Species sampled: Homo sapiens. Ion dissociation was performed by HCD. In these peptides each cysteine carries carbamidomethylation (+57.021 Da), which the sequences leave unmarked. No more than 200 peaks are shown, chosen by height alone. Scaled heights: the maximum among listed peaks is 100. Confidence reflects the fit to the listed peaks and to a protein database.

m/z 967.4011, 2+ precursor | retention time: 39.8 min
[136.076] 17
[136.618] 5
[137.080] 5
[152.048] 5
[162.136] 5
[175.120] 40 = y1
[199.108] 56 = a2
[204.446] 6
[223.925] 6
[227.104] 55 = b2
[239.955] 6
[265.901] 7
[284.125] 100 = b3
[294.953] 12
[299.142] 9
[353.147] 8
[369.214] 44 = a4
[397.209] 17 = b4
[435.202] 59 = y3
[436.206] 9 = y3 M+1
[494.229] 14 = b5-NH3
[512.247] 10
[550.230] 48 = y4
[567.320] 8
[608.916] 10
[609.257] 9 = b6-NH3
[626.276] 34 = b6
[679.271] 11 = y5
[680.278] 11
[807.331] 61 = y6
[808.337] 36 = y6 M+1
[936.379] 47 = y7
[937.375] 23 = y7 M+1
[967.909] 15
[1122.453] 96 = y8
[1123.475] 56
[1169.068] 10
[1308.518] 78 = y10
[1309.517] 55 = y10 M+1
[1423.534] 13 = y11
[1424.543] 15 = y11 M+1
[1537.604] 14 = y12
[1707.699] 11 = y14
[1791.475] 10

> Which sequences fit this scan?
  PEGLNDGEWEQEDMER - high

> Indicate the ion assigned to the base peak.
The peak at m/z 284.125 comes from b3, that is, the first 3 residues (PEG), charge 1+.

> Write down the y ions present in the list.
y1, y3, y4, y5, y6, y7, y8, y10, y11, y12 and y14.

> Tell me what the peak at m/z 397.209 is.
m/z: 397.209 | Ion: b4 | Description: the first 4 residues (PEGL), charge 1+